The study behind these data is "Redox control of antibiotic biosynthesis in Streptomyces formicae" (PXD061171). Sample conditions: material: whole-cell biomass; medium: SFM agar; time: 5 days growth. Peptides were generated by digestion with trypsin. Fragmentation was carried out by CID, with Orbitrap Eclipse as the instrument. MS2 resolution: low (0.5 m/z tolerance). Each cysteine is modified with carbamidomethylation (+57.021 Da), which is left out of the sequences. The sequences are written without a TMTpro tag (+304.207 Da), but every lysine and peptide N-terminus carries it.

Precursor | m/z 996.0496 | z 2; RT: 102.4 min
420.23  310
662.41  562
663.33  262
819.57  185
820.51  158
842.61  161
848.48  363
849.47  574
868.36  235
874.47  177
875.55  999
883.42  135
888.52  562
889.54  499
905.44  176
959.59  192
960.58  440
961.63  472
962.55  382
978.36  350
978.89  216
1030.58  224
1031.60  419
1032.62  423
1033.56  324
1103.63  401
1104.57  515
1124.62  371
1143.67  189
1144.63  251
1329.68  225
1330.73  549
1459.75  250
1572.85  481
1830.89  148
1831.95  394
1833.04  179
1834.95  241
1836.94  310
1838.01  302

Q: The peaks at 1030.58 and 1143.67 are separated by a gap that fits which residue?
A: The difference is 113.09, which corresponds to leucine or isoleucine (L/I), residue mass 113.08.

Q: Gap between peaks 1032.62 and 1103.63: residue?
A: The residue matching the gap of 71.01 is alanine (A), residue mass 71.04.

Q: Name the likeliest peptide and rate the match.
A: DIEWLAAPEGVLAFR (prob. 0.99)

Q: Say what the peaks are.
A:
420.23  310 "b1+"
662.41  562 "y6+ or b3+"
663.33  262 "?"
819.57  185 "?"
820.51  158 "?"
842.61  161 "?"
848.48  363 "b4+"
849.47  574 "?"
868.36  235 "?"
874.47  177 "?"
875.55  999 "?"
883.42  135 "?"
888.52  562 "y8+"
889.54  499 "?"
905.44  176 "?"
959.59  192 "y9+"
960.58  440 "?"
961.63  472 "b5+"
962.55  382 "?"
978.36  350 "?"
978.89  216 "?"
1030.58  224 "y10+"
1031.60  419 "?"
1032.62  423 "b6+"
1033.56  324 "b6+ 13C"
1103.63  401 "b7+"
1104.57  515 "?"
1124.62  371 "?"
1143.67  189 "y11+"
1144.63  251 "?"
1329.68  225 "b9+ or y12+"
1330.73  549 "?"
1459.75  250 "?"
1572.85  481 "?"
1830.89  148 "?"
1831.95  394 "?"
1833.04  179 "?"
1834.95  241 "?"
1836.94  310 "?"
1838.01  302 "?"

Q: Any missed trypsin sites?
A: No missed cleavages.

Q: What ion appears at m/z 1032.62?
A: The peak at m/z 1032.62 belongs to b6+, i.e. the first 6 residues (DIEWLA), charge 1+.

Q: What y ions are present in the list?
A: y8, y9, y10 and y11.